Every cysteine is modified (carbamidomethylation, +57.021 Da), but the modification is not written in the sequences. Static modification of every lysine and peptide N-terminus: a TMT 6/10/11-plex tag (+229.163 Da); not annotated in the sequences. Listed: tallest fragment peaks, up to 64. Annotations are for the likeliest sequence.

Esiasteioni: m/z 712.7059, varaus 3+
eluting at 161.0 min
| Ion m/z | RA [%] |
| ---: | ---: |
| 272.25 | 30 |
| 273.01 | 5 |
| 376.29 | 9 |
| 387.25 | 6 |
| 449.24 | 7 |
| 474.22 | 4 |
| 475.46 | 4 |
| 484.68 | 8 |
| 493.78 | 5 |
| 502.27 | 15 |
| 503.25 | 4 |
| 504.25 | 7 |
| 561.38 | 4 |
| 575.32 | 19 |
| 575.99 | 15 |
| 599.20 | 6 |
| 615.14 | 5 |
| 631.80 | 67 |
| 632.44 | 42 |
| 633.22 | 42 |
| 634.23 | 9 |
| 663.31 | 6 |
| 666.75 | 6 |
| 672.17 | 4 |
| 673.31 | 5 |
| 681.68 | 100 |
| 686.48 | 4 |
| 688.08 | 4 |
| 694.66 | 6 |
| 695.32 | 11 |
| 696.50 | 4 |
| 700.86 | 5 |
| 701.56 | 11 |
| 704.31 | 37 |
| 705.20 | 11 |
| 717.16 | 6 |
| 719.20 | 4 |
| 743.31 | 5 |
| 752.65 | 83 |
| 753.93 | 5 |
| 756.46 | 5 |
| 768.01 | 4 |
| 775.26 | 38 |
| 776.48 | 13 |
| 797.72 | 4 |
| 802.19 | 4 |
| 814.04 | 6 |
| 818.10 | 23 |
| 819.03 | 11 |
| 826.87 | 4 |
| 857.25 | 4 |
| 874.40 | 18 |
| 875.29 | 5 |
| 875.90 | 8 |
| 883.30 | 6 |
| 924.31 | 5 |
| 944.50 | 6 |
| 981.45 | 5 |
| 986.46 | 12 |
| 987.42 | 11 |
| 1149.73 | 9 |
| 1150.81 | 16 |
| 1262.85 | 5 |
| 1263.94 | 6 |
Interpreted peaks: 272.25 = y2, 387.25 = y3, 502.27 = y4, 503.25 = y4 isotope, 575.99 = y10^2+, 631.80 = b8^2+, 681.68 = b9^2+, 704.31 = y6, 705.20 = y6 isotope, 752.65 = b11^2+, 756.46 = b4, 775.26 = y7, 818.10 = b12^2+, 874.40 = y8, 875.29 = y8 isotope, 981.45 = b15^2+, 986.46 = b6, 1149.73 = b7, 1262.85 = b8
Likeliest peptide: LLWNTEYLVAAMDDPR
Confidence: 99%
Explained intensity: 57% | Bonds covered: 11 of 15 | Protein match: TAR RNA loop binding protein (PAPYR_5422, A0ABQ8UJA2) | Protein's organism: Paratrimastix pyriformis | Observed mass: 2135.096 Da

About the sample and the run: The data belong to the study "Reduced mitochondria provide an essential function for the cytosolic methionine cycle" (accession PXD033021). Origin (species): Paratrimastix pyriformis. Conditions of this sample: material: cells; tmt channels: differential centrifugation subcellular fractions (LOPIT). Protease for the digest: trypsin. Fragmentation: CID; instrument: Orbitrap Fusion. Fragment m/z values are accurate only to about 0.5.